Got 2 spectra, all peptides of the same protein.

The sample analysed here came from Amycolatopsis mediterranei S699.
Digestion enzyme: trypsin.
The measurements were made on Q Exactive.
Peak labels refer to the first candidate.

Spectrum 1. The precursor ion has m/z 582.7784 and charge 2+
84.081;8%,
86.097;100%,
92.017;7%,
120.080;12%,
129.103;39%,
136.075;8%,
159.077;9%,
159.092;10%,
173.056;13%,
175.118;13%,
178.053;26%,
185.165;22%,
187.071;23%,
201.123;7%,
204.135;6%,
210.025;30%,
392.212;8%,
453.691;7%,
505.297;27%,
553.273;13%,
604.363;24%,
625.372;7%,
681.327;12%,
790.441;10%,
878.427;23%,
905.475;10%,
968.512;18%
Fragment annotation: Imm-K-NH3 84.08; Imm-L/I 86.10; y1-H2O 129.10; int GT 159.08; Imm-W 159.09; b2 173.06; int LS 201.12; y4 392.21; y5 505.30; y6 604.36; y7 790.44; y8 905.48
Suggested sequence: DGSDWVLSGTK [high]
Probably mixed in: LRNQLLDDVQGGYTR, charge 3, m/z 583.30; its peaks: y1 175.12; y5 553.27; b5 625.37; y6 681.33; b8 968.51

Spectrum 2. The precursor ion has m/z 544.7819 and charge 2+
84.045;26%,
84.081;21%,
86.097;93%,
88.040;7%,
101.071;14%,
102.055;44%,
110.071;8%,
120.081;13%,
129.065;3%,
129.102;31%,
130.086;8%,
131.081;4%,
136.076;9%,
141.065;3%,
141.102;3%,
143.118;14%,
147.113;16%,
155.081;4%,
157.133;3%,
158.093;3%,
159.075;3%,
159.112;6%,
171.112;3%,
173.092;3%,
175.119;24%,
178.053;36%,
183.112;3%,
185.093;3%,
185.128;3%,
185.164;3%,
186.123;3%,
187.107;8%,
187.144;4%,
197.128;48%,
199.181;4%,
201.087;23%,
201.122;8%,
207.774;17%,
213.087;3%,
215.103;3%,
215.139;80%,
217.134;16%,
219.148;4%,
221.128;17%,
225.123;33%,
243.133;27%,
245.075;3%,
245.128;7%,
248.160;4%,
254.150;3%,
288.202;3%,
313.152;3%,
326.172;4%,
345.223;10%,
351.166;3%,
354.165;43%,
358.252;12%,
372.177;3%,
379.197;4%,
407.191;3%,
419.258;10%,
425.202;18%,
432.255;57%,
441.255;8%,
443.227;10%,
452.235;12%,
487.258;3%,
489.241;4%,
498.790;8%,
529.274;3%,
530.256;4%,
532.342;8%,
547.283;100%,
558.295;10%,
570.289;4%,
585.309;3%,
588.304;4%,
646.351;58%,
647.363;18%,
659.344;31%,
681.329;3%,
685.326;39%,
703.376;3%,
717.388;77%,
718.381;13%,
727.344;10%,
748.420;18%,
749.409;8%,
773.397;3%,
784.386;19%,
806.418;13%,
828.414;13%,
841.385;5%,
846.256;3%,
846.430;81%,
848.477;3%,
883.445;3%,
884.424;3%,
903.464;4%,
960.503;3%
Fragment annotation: Imm-E-H2O 84.05; Imm-L/I 86.10; Imm-D 88.04; a1 102.06; int AV-CO 143.12; y1-NH3 158.09; int AV 171.11; int EA-CO 173.09; y1 175.12; int VD-CO 187.11; int EA 201.09; int VD 215.10; a2 215.14; b2-H2O 225.12; b2 243.13; y2 288.20; y3 345.22; b3-H2O 354.17; b3 372.18; b4-H2O 425.20; y4 432.26; y5-H2O 529.27; y5-NH3 530.26; y5 547.28; y6 646.35; y7 717.39; y8-H2O 828.41; y8 846.43
Suggested sequence: ELEAVDSGLR [high]

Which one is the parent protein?
glutaryl-CoA dehydrogenase (ETF) (RAM_11540, A0A9R0U7N3).

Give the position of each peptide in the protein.
ELEAVDSGLR (87-96), DGSDWVLSGTK (156-166).

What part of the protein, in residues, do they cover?
They account for 21 of the protein's 390 residues (5%).